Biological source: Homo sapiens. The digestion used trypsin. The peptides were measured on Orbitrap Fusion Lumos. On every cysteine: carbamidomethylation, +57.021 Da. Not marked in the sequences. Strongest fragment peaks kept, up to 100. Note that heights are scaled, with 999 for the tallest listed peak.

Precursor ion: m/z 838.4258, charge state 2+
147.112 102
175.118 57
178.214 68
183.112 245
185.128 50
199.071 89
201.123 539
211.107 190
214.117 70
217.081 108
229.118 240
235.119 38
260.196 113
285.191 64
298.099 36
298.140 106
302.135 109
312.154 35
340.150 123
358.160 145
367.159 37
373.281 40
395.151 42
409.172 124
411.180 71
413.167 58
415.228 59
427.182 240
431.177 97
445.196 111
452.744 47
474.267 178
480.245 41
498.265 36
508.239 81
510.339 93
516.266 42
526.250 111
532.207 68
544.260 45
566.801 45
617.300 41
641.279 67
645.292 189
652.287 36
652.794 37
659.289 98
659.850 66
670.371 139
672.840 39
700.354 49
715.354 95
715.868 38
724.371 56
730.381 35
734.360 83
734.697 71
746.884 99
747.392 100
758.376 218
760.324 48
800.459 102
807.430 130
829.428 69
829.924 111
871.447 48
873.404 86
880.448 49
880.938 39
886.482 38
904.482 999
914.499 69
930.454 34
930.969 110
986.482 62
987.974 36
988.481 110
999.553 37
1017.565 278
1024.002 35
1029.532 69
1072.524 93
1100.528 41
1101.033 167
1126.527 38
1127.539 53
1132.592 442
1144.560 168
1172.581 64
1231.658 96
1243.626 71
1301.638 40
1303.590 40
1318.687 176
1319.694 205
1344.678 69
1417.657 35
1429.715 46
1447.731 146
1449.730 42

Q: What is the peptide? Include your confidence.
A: EVESVDLPHCHLIK [99%]

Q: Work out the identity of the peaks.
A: 147.11 y1, 199.07 int ES-H2O, 201.12 a2, 211.11 b2-H2O, 217.08 int ES, 229.12 b2, 235.12 int PH, 260.20 y2, 302.14 int SVD, 340.15 b3-H2O, 358.16 b3, 373.28 y3, 395.15 int PHC, 411.18 int CHL, 427.18 b4-H2O, 431.18 int ESVD, 445.20 b4, 452.74 y7^2, 510.34 y4, 516.27 a5, 526.25 b5-H2O, 532.21 int PHCH, 544.26 b5, 566.80 y9^2, 641.28 b6-H2O, 645.29 int PHCHL, 652.29 b11^2, 652.79 b11^2 iso1, 659.29 b6, 659.85 y11^2, 670.37 y5, 724.37 y12^2, 758.38 int PHCHLI, 807.43 y6, 829.43 p-H2O^2, 829.92 p-H2O^2 iso1, 904.48 y7, 988.48 b9-H2O, 1017.57 y8, 1132.59 y9, 1231.66 y10, 1318.69 y11, 1319.69 y11 iso1, 1429.72 y12-H2O, 1447.73 y12